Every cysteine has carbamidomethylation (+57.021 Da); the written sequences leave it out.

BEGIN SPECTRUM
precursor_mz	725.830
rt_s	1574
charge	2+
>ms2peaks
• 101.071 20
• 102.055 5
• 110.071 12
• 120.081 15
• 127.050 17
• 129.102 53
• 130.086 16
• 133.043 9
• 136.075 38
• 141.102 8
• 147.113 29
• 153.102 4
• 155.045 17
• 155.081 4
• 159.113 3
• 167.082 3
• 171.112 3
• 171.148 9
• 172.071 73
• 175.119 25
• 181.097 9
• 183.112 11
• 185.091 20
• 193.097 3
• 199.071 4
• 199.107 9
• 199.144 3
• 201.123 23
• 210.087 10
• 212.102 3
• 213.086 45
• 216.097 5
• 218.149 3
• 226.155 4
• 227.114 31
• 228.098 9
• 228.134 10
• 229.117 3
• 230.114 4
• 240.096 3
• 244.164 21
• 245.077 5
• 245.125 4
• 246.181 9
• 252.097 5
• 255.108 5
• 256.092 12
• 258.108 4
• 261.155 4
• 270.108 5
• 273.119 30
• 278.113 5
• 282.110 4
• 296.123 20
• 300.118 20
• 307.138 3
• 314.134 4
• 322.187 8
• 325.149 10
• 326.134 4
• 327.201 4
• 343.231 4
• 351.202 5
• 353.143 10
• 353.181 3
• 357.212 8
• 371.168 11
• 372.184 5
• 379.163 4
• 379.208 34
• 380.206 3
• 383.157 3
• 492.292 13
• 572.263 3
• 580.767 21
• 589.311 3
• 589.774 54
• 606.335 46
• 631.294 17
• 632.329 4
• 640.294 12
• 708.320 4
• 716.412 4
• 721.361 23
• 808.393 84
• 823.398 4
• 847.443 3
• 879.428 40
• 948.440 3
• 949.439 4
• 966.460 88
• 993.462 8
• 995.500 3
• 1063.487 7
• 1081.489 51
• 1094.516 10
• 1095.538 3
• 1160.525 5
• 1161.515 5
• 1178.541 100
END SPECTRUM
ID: GNTPDSASDNLGFR, 99%
Mods: none | Formula: C59H91N19O24 | Calculated mass: 1449.6484 Da | Share of listed intensity explained: 65% | Bonds covered: 12 of 13 | Protein match: Inactive C-alpha-formylglycine-generating enzyme 2 (SUMF2, Q8NBJ7) | Position in protein: 276-289 | Protein's organism: Homo sapiens | Measured neutral mass: 1449.645 Da | Order taken from the database: G1-N2
Annotated peaks: [(120.081, "immonium F"), (155.045, "b2-NH3"), (171.112, "internal-LG"), (172.071, "b2"), (175.119, "y1"), (181.097, "internal-TP-H2O"), (185.091, "internal-PD-CO"), (199.107, "internal-TP"), (213.086, "internal-PD"), (216.097, "internal-NT"), (228.134, "internal-NL"), (245.125, "a3"), (255.108, "b3-H2O"), (256.092, "b3-NH3"), (273.119, "b3"), (282.110, "internal-PDS-H2O"), (296.123, "internal-TPD-H2O"), (300.118, "internal-PDS"), (314.134, "internal-TPD"), (322.187, "y2"), (353.143, "b4-NH3"), (379.208, "y3"), (492.292, "y4"), (580.767, "y11-H2O^2+"), (589.311, "y5-NH3"), (589.774, "y11^2+"), (606.335, "y5"), (631.294, "y12-H2O^2+"), (640.294, "y12^2+"), (721.361, "y6"), (808.393, "y7"), (879.428, "y8"), (949.439, "y9-NH3"), (966.460, "y9"), (1063.487, "y10-H2O"), (1081.489, "y10"), (1160.525, "y11-H2O"), (1161.515, "y11-NH3"), (1178.541, "y11")]

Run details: Species: Homo sapiens. Conditions of this sample: run type: fraction series; strain: MHCC97H; material: cells; health: hepatocellular carcinoma; method: Q Exactive, data-dependent LC-MS/MS. Ions fragmented via HCD.